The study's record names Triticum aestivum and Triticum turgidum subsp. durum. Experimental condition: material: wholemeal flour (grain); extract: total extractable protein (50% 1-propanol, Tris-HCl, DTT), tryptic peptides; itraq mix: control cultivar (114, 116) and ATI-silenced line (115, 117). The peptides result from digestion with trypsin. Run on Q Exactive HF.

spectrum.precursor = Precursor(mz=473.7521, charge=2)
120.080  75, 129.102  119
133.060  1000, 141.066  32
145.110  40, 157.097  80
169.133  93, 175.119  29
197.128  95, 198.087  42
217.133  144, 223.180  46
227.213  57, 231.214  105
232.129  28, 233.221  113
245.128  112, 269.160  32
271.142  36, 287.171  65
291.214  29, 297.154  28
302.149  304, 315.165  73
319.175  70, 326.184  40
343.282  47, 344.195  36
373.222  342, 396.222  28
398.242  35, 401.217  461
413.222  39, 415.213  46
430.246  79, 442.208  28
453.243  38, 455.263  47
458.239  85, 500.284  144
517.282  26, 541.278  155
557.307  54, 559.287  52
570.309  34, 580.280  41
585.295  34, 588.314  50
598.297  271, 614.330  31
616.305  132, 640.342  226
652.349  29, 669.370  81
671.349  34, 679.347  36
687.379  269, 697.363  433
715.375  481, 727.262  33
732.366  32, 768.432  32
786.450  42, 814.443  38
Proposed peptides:
1. VPFGVGTGVGG, high, 99%
Modified residues: none; Elemental formula: C43H67N11O13; Monoisotopic mass: 945.4920 Da; Precursor error: -2.5 ppm; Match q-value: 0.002; Measured neutral mass: 945.490 Da
Assignments: 120.08 imm(F); 129.10 int GV-28; 133.06 y2; 157.10 int GV; 169.13 a2; 197.13 b2; 217.13 int PF-28; 232.13 y3; 245.13 int PF; 302.15 int PFG; 315.17 int GVGT; 326.18 b3-18; 344.20 b3; 373.22 a4; 401.22 b4; 458.24 int PFGVG; 500.28 b5; 557.31 b6; 559.29 int PFGVGT; 585.30 y8-18; 640.34 b7-18; 687.38 a8; 697.36 b8-18; 715.38 b8; 732.37 y9-18; 786.45 a9; 814.44 b9